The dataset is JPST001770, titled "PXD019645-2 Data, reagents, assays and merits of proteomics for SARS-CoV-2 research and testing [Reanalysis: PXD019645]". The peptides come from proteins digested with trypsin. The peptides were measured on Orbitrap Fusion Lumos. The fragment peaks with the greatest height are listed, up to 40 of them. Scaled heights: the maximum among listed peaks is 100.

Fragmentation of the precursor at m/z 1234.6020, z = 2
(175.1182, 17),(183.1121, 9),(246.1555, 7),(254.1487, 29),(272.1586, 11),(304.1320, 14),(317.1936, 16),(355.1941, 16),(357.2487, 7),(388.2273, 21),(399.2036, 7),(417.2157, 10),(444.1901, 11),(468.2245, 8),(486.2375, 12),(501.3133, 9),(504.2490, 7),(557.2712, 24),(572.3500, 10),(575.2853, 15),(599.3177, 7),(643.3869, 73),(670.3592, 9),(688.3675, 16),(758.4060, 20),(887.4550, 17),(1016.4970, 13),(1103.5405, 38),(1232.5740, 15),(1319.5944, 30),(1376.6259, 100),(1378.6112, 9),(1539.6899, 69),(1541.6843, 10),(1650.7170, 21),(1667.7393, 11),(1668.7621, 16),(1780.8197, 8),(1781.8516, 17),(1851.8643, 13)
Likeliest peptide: LSAITMALQYGSESEEDAALAAAR
Conf.: confident, 99%
Modifications: none
Chemical formula: C104H170N28O39S
Error: -0.3 ppm
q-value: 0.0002
Ions assigned: 175.1182 y1; 183.1121 b2-H2O; 246.1555 y2; 254.1487 b3-H2O; 272.1586 b3; 304.1320 internal-TMA; 317.1936 y3; 388.2273 y4; 417.2157 internal-AITM; 501.3133 y5; 572.3500 y6; 599.3177 b6-H2O; 643.3869 y7; 670.3592 b7-H2O; 688.3675 b7; 758.4060 y8; 887.4550 y9; 1016.4970 y10; 1103.5405 y11; 1232.5740 y12; 1319.5944 y13; 1376.6259 y14; 1539.6899 y15; 1650.7170 y16-NH3; 1667.7393 y16; 1780.8197 y17; 1851.8643 y18